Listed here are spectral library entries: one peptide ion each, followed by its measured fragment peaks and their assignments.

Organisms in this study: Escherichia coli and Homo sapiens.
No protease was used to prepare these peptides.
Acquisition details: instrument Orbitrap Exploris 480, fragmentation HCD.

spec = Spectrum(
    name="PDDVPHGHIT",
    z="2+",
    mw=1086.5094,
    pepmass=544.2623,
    x=np.array([110.071,120.081,129.102,130.050,136.076,147.076,157.134,167.019,173.092,181.109,185.092,188.071,195.088,201.123,209.104,213.087,240.135,242.997,251.149,261.009,264.135,324.131,328.114,370.212,399.188,414.192,427.180,427.232,428.188,471.233,503.282,514.290,524.278,524.527,528.781,529.032,529.281,535.301,536.289,539.556,542.281,564.290,582.351,592.289,596.994,597.332,597.670,600.360,635.339,635.673,636.010,643.317,653.345,653.678,659.021,659.351,659.690,661.343,686.345,703.366,760.389,855.370,875.434,990.458]),
    height=np.array([81,10,100,7,33,10,6,6,6,10,11,6,5,6,13,12,6,7,5,6,7,7,44,5,18,12,5,7,15,5,7,6,6,7,20,28,20,5,6,6,12,7,5,13,7,11,5,6,13,15,10,7,7,7,19,20,13,36,13,8,8,11,7,12]),
    annotation=["imm H","","","","","","","","","","a2+","","","","","b2+","","","","","","","b3+","y3+","a4+","","b4+","y4+","b8++","","","","","","","","","","","","int PHGHI","y5+","","","","","","","","","","","","","","","","y6+","","","","b8+","y8+","y9+"]
)
Certainty: very strong

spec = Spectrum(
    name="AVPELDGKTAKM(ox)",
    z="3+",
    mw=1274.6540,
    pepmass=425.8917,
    x=np.array([110.071,120.081,129.102,132.102,136.076,143.118,156.077,157.061,166.053,171.113,173.129,175.119,186.124,199.108,200.140,202.082,215.140,227.103,242.998,244.996,261.008,263.006,266.115,271.005,273.002,277.022,288.203,294.144,317.172,326.179,340.187,361.151,363.185,365.186,369.191,389.252,400.755,440.236,455.215,464.801,466.234,470.760,495.754,496.254,504.754,517.355,521.285,532.322,538.337,539.823,553.282,564.294,601.335,640.331,651.350,702.375,713.471,714.438,766.376,800.499,815.471,879.461,944.508,1008.510]),
    height=np.array([33,27,94,8,23,95,6,6,20,29,9,7,13,36,7,11,6,47,18,88,16,100,7,9,44,7,7,11,6,19,7,7,9,9,28,12,6,12,25,6,21,6,7,7,10,12,11,7,17,6,42,6,6,7,14,6,14,6,20,12,9,29,7,11]),
    annotation=["","","","","","a2+","","","y1+","b2+","","","","","","","","","","","","","","","","","","","y6-H2O++","y6++","int PEL","","","y3+","y10+++","","","y8++","int PELD","","y4+","","y9-H2O++","y9-H2O++ M+1","y9++","","y10-CH4SO++","","","","y10++","","","int PELDGK","y6+","y7-CH4SO+","","","y7+","","","y8+","y9-CH4SO+","y9+"]
)
Certainty: very strong

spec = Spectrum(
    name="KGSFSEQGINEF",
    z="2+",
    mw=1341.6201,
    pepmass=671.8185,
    x=np.array([110.071,115.087,120.081,129.103,130.065,132.102,136.076,141.103,143.118,159.092,159.113,166.086,167.019,171.113,173.092,173.129,182.081,183.149,186.124,200.140,201.124,207.112,216.098,226.083,226.156,228.135,240.135,244.093,256.130,277.118,358.188,375.214,429.262,446.289,457.258,474.284,577.736,600.366,626.389,628.359,636.315,637.340,644.390,653.328,654.375,737.386,738.392,746.372,764.358,803.380,809.461,821.380,828.400,836.453,837.457,873.429,884.435,906.472,916.450,917.454,934.463,965.514,1048.516,1049.502]),
    height=np.array([24,4,26,55,3,3,18,3,4,8,3,8,3,4,4,6,3,3,7,6,4,3,6,6,3,4,3,10,3,8,10,17,3,5,6,11,3,8,3,54,3,3,100,3,44,3,3,3,6,3,3,13,3,3,3,3,3,4,3,3,12,3,7,4]),
    annotation=["","","imm F","","","","","","","","","y1+","","","","","","","b2+","","","","","","","","","","b3-NH3+","y2-H2O+","","","","","","","","","","","","","","","","","","","b7+","","","b8+","","","","","","a9+","b9-H2O+","b9-H2O+ M+1","b9+","","b10+",""]
)
Certainty: very strong